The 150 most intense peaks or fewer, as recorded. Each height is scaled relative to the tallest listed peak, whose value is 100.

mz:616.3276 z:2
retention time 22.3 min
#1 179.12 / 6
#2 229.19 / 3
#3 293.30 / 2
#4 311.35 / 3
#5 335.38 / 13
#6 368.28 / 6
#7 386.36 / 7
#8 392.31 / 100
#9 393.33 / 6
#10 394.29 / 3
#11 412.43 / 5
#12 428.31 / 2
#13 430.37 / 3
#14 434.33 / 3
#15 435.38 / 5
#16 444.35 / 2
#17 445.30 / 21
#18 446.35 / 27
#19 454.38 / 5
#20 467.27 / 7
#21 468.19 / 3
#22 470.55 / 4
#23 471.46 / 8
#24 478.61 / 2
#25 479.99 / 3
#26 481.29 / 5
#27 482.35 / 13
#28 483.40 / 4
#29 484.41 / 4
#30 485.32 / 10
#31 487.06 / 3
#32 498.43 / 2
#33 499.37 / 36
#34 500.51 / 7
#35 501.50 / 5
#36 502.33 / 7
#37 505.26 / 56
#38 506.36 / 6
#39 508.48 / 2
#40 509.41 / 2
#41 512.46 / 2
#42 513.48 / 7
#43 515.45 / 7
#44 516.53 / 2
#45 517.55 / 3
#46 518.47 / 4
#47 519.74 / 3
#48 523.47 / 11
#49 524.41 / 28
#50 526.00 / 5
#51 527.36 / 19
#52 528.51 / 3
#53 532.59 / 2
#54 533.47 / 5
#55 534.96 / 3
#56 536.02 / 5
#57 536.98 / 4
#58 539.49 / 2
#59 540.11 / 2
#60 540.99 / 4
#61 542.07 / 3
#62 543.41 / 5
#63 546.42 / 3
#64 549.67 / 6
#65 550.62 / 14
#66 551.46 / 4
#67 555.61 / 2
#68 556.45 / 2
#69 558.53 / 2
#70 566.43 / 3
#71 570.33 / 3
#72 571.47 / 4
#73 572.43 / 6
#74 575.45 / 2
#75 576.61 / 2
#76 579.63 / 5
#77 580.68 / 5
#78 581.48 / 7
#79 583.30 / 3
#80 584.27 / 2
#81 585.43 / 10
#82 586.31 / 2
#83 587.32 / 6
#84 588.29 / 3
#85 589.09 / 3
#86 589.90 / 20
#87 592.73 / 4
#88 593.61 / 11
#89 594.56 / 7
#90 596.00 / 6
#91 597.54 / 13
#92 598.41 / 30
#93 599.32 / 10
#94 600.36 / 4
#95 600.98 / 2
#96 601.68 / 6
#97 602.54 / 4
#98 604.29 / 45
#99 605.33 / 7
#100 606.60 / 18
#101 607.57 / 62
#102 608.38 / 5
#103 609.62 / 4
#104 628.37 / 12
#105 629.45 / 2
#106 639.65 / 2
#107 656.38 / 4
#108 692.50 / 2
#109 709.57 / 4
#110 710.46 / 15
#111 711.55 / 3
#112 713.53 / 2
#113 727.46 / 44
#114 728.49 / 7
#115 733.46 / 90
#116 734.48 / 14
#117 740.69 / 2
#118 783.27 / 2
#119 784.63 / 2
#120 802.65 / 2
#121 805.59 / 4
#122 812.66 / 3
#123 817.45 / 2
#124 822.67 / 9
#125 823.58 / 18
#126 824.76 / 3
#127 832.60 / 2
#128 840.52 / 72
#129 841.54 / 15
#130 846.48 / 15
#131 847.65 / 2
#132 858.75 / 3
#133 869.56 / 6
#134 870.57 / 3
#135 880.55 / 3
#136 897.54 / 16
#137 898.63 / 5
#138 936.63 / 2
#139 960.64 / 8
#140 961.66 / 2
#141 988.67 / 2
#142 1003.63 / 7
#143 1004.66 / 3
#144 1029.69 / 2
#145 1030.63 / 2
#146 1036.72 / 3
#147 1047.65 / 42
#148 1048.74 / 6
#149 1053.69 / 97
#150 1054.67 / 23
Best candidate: AISNIEVIGRC[Carbamidomethyl] (confidence 99%)
Modifications: carbamidomethylation on C11
Molecular formula: C51H90N16O17S
Calculated mass: 1230.6391 Da
Error: +1.3 ppm
Share of listed intensity explained: 63%
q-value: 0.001
Precursor neutral mass: 1230.641 Da
Peptide ends: one end was not made by the enzyme
Labelled peaks: y1 at 179.12, y2 at 335.38, y3 at 392.31, y4 at 505.26, y5 at 604.29, y6 at 733.46, y7 at 846.48, y8 at 960.64, y9 at 1047.65, y9(2+) at 524.41, b4 at 386.36, b5 at 499.37, b6 at 628.37, b7 at 727.46, b8 at 840.52, b9 at 897.54, b10 at 1053.69, b10(2+) at 527.36, y5-NH3 at 587.32, b4-H2O at 368.28, b5-NH3 at 482.35, b7-NH3 at 710.46, b8-NH3 at 823.58, b9-NH3 at 880.55, precursor-H2O(2+) at 607.57, y3 isotope at 393.33, b5-NH3 isotope at 483.40, b5 isotope at 500.51, y4 isotope at 506.36, y5-NH3 isotope at 588.29, y5 isotope at 605.33, b6 isotope at 629.45, b7-NH3 isotope at 711.55, b7 isotope at 728.49, y6 isotope at 734.48, b8-NH3 isotope at 824.76, b8 isotope at 841.54, y7 isotope at 847.65, b9 isotope at 898.63, y8 isotope at 961.66, y9 isotope at 1048.74, b10 isotope at 1054.67

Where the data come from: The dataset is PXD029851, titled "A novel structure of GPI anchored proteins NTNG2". Source species: Homo sapiens. HA-NTNG2 expressed in Expi293F cells, released by PI-PLC, affinity-purified, SDS-PAGE, in-gel chymotrypsin digestion; nano reversed-phase C18 LC-MS/MS on LTQ Orbitrap Velos. Experimental condition: strain: Expi293F; material: purified protein from PI-PLC-released cell supernatant; genotype: transient expression of HA-NTNG2; extract: HA affinity purification, in-gel chymotrypsin digest. Proteins were proteolysed with chymotrypsin. Mass spectrometer used: LTQ Orbitrap Velos. MS2 resolution: low (0.5 m/z tolerance).